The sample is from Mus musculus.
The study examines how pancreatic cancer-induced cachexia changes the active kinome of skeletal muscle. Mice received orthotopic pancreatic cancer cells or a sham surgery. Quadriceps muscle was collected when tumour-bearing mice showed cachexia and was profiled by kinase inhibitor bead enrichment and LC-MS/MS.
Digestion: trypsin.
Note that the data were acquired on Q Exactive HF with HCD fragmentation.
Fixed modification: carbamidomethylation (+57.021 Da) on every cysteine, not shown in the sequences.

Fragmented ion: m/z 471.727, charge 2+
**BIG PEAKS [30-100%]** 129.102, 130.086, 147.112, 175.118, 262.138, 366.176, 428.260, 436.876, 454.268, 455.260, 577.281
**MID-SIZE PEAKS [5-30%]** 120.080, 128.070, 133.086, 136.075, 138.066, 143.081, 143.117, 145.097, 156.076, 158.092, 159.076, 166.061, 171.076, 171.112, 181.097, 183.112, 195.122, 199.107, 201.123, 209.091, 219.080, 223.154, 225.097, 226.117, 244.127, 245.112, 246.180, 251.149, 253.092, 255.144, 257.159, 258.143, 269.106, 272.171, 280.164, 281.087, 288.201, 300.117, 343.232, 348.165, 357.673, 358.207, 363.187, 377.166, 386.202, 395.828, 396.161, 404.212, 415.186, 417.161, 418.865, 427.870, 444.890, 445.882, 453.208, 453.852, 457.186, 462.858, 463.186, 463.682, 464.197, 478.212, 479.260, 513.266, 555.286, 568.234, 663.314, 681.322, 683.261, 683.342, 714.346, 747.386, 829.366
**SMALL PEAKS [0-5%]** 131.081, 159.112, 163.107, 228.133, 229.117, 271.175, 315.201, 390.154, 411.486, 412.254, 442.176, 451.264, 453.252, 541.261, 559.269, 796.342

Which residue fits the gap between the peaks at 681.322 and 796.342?
The spacing comes out at 115.020. That corresponds to aspartate (D), residue mass 115.027.

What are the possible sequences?
IDHLSDDK, 99%

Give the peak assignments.
129.102: y1-H2O; 130.086: y1-NH3; 147.112: y1; 201.123: a2; 229.117: b2; 244.127: y2-H2O; 245.112: y2-NH3; 262.138: y2; 348.165: b3-H2O; 357.673: y6++; 366.176: b3; 377.166: y3; 415.186: y7++; 451.264: a4; 453.208: int DHLS; 464.197: y4; 479.260: b4; 559.269: y5-H2O; 577.281: y5; 663.314: b6-H2O; 681.322: b6; 714.346: y6; 796.342: b7; 829.366: y7

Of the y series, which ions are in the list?
y1, y2, y3, y4, y5, y6 and y7.